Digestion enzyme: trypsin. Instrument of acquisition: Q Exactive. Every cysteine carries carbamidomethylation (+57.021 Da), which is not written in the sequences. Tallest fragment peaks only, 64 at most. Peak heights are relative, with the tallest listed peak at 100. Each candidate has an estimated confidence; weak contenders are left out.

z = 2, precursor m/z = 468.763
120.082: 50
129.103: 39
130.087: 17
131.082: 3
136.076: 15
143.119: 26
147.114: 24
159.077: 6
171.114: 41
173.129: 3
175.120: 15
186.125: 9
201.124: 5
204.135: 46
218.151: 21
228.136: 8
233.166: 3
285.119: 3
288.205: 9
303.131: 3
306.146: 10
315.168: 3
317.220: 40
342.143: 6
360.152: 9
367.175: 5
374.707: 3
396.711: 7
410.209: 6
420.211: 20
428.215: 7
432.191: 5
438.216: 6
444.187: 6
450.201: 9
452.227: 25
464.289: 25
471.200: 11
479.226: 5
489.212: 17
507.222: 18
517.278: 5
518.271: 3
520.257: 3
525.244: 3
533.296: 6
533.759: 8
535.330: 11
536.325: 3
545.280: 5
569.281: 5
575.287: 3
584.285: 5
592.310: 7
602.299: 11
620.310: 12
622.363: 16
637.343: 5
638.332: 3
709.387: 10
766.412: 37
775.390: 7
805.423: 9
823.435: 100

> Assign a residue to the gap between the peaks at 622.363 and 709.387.
The residue matching the gap of 87.024 is serine (S), residue mass 87.032.

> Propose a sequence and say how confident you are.
LGGSSAFIGK
Confidence: near certain

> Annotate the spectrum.
120.082 immonium F
129.103 y1-H2O+
130.087 y1-NH3+
131.082 internal-SA-CO
143.119 a2+
147.114 y1+
159.077 internal-SA
171.114 b2+
186.125 y2-H2O+
204.135 y2+
228.136 b3+
303.131 internal-GSSA
306.146 internal-SAF
315.168 b4+
317.220 y3+
374.707 y8-H2O++
464.289 y4+
535.330 y5+
592.310 a7+
602.299 b7-H2O+
620.310 b7+
622.363 y6+
709.387 y7+
766.412 y8+
805.423 y9-H2O+
823.435 y9+

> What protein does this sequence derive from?
Probable fructokinase-6, chloroplastic (At1g66430, Q9C524), residues 109 to 118; it is shared, with other genes numbering 5.

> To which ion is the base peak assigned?
The ion at m/z 823.435 is y9+, corresponding to the last 9 residues (GGSSAFIGK), charge 1+.